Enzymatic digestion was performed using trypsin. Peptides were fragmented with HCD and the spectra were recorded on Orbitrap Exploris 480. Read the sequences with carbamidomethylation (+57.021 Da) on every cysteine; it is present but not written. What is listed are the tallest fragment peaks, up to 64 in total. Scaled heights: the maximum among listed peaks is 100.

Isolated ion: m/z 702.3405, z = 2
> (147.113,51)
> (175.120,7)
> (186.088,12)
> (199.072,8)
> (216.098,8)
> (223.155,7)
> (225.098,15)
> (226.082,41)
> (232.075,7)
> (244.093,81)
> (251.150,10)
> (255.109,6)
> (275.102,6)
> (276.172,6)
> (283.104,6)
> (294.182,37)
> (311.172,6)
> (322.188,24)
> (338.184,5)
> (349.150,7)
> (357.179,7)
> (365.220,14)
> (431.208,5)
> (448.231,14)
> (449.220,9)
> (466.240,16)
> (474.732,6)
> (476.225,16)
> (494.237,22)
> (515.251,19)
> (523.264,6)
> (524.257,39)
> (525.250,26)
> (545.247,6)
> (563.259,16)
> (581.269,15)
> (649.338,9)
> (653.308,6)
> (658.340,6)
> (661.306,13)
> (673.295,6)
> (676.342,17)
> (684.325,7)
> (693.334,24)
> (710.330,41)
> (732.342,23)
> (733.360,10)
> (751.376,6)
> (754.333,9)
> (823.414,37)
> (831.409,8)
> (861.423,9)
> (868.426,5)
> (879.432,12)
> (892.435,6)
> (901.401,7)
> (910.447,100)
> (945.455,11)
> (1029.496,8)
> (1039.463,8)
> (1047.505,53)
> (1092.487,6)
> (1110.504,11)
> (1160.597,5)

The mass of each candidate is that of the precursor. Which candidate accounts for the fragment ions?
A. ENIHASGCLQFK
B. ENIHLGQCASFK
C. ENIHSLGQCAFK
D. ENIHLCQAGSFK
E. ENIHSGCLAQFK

ENIHSLGQCAFK, candidate C. Number of matched b and y ions: 10 for A, 10 for B, 19 for C, 10 for D and 12 for E.

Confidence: high
Annotation:
y1: 147.113
y2: 294.182
y3: 365.220
y4: 525.250
y5: 653.308
y6: 710.330
y7: 823.414
y8: 910.447
y9: 1047.505
y9(2+): 524.257
y10: 1160.597
b2: 244.093
b3: 357.179
b4: 494.237
b5: 581.269
b7: 751.376
b8: 879.432
b9: 1039.463
b10: 1110.504
y2-H2O: 276.172
y8-H2O: 892.435
y9-H2O: 1029.496
y9-H2O(2+): 515.251
b2-H2O: 226.082
b4-H2O: 476.225
b5-H2O: 563.259
b6-H2O: 676.342
b7-H2O: 733.360
b8-H2O: 861.423
b10-H2O: 1092.487
a2: 216.098
a4: 466.240
p-H2O(2+): 693.334
internal-GQ: 186.088
internal-IH-CO: 223.155
internal-HS: 225.098
internal-CA: 232.075
internal-IH: 251.150
internal-IHS: 338.184